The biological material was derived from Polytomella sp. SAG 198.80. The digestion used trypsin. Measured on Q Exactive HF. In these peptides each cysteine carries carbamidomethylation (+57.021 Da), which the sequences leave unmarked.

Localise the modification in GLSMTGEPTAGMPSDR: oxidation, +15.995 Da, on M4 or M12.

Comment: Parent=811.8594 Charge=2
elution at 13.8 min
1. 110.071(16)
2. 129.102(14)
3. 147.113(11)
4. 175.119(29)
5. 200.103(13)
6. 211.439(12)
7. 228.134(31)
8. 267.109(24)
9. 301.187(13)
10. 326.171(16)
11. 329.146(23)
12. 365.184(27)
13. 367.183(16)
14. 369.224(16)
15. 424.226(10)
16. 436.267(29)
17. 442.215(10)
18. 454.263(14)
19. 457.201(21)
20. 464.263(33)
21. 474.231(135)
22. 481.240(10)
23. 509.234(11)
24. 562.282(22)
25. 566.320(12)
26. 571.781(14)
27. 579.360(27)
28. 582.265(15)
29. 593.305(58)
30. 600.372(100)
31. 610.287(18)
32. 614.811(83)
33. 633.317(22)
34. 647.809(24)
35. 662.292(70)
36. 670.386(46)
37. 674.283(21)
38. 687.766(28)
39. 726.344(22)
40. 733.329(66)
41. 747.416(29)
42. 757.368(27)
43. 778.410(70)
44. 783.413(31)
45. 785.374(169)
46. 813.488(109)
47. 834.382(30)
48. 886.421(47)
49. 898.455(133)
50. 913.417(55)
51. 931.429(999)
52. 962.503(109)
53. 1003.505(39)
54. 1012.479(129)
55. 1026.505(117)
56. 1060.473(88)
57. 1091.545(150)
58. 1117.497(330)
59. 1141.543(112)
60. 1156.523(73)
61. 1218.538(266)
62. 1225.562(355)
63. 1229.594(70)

It sits on M4: GLSM(ox)TGEPTAGMPSDR. Compatible with y9 at 931.429, y11 at 1117.497 and y12 at 1218.538: M4. Not compatible: M12.

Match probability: 99%
Fragment ions: y1 = 175.119; y4-NH3 = 457.201; y4 = 474.231; y6 = 662.292; b7-H2O = 674.283; y7 = 733.329; y8 = 834.382; y9-H2O = 913.417; y9 = 931.429; y10 = 1060.473; y11 = 1117.497; y12 = 1218.538